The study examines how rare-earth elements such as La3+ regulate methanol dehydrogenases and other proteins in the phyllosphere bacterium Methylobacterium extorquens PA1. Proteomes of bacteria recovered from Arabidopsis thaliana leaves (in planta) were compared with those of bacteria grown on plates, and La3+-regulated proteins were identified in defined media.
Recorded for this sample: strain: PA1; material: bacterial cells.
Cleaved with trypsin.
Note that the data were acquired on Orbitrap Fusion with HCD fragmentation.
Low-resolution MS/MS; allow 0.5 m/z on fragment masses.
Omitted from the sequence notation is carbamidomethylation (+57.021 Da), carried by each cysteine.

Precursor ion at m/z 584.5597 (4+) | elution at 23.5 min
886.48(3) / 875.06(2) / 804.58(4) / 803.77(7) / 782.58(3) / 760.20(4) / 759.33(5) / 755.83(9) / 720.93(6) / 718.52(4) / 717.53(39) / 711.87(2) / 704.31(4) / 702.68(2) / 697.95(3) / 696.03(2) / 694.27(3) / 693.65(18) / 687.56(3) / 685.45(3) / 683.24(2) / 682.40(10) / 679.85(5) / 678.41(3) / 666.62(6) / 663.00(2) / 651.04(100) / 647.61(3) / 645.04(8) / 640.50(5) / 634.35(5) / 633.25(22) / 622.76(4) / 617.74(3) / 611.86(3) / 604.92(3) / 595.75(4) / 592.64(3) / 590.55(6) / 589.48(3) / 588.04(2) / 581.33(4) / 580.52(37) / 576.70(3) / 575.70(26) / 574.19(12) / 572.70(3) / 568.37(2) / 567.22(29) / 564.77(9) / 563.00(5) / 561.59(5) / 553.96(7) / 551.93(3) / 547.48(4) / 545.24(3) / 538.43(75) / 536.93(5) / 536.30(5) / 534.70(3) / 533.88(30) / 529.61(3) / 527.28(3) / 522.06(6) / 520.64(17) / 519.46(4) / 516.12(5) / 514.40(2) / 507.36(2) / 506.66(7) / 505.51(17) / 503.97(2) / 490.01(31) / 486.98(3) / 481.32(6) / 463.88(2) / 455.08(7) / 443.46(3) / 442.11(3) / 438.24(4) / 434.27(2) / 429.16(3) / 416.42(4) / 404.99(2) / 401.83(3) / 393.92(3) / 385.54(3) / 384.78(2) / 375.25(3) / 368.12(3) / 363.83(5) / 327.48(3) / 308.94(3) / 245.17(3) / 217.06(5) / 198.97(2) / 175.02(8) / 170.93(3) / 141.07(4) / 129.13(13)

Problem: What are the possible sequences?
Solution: ADAKTEREAVGTQPPGRPLGER [0.95]

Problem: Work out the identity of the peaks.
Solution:
m/z 490.01: y9++
m/z 564.77: b11++
m/z 574.19: y16+++
m/z 633.25: y12++
m/z 651.04: y18+++
m/z 682.40: y13++
m/z 693.65: y19+++
m/z 717.53: y20+++ or y14++
m/z 755.83: y21+++